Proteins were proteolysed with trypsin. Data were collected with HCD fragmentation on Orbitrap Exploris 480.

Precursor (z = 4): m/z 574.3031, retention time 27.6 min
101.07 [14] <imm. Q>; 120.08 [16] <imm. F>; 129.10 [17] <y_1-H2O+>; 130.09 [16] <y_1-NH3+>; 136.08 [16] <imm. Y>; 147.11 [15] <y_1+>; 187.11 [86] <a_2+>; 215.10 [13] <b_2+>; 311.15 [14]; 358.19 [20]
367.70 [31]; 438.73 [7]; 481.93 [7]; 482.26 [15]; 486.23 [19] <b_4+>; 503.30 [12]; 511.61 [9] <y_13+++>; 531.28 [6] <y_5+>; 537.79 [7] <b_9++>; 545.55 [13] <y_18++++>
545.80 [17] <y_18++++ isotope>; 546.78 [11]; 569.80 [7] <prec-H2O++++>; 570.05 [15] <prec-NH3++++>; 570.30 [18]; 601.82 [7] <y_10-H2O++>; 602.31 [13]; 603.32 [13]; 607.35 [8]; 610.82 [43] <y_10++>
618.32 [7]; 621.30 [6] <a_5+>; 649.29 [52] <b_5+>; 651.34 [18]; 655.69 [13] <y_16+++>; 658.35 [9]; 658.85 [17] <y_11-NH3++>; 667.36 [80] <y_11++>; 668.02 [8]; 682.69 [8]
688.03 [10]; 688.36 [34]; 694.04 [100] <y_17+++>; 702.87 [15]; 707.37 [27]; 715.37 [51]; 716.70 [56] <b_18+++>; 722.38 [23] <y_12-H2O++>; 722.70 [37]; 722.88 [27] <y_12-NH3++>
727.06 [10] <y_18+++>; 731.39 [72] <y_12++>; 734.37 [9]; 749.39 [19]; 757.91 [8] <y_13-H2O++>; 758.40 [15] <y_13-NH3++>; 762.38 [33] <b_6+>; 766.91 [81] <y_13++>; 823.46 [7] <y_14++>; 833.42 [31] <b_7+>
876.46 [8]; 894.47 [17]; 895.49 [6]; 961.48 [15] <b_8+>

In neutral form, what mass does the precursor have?
Computed: 2293.183 Da. Method: (m/z − 1.00728) × 4.

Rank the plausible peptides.
DVDRYLAQIEFTRRPSAEK
How sure: near certain